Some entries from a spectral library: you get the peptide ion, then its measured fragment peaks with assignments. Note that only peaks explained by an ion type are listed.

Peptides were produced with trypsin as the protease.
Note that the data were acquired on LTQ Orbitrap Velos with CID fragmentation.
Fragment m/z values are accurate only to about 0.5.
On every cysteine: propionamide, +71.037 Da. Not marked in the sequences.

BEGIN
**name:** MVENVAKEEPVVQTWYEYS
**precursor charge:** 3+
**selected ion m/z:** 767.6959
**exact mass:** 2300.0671
 ProductMz       Int. Annotation
     269.1         57         y2
     564.4         99    b10(2+)
     614.2        173    b11(2+)
     663.4        272    b12(2+)
     747.3        156         y5
     848.4         90         y6
     865.2         85    y14(2+)
     871.2        482    b15(2+)
     952.4        144    b16(2+)
     976.4        104         y7
    1017.2        999    b17(2+)
    1030.5        196         b9
    1075.6         85         y8
    1076.5         74     y8 M+1
    1098.9        438    b18(2+)
END
Confidence in the match: very high

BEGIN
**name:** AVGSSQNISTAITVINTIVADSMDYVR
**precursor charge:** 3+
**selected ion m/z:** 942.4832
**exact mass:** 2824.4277
 ProductMz       Int. Annotation
     437.3         68         y3
     552.3        135         y4
     553.1         26     y4 M+1
     656.5        149 b14-H2O(2+)
     683.4        105         y5
     722.2         88    b15(2+)
     757.3        103         b8
     770.4        170         y6
     771.4         37     y6 M+1
     820.6        413 b17-H2O(2+)
     826.4         20     b9-H2O
     829.6        381    b17(2+)
     867.3         57     y7-H2O
     877.2        999 b18-H2O(2+)
     885.3        367         y7
     956.4        295         y8
     957.4         81     y8 M+1
     971.2        198    b20(2+)
    1035.3         25    y19(2+)
    1037.4         87     y9-H2O
    1055.5        513         y9
    1056.5        164     y9 M+1
    1072.4        134    b22(2+)
    1129.7        162        b12
    1130.6         52    b12 M+1
    1137.7         81    b23(2+)
    1168.6         97        y10
    1169.7         48    y10 M+1
    1230.6         23        b13
    1269.6         25        y11
    1276.9        226    b25(2+)
    1311.7         65    b14-H2O
    1326.4        615    b26(2+)
    1329.7        226        b14
    1330.7         83    b14 M+1
    1383.7         30        y12
    1384.7         22    y12 M+1
    1442.9        115        b15
    1443.9         41    b15 M+1
    1478.8         20    y13-H2O
    1496.8         35        y13
    1497.7         20    y13 M+1
    1556.9         25        b16
    1557.8         25    b16 M+1
    1771.1         25        b18
END
Confidence in the match: very high

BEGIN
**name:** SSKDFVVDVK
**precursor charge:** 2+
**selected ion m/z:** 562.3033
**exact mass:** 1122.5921
 ProductMz       Int. Annotation
     246.1        495         y2
     361.1        101         y3
     362.2         24     y3 M+1
     400.2         44     b4-H2O
     418.1        141         b4
     419.2         39     b4 M+1
     460.2        108         y4
     461.4         26     y4 M+1
     475.4        387     y8(2+)
     518.7         84     y9(2+)
     553.1        326  p-H2O(2+)
     647.3         29     b6-NH3
     664.4        119         b6
     665.4         40     b6 M+1
     706.4        249         y6
     707.4         72     y6 M+1
     763.4        117         b7
     764.4         59     b7 M+1
     821.4        501         y7
     822.4        206     y7 M+1
     860.5         81     b8-H2O
     878.5        999         b8
     879.4        394     b8 M+1
     949.6         99         y8
     950.6         38     y8 M+1
     959.5         24     b9-H2O
     977.5         93         b9
     978.5         58     b9 M+1
END
Confidence in the match: very high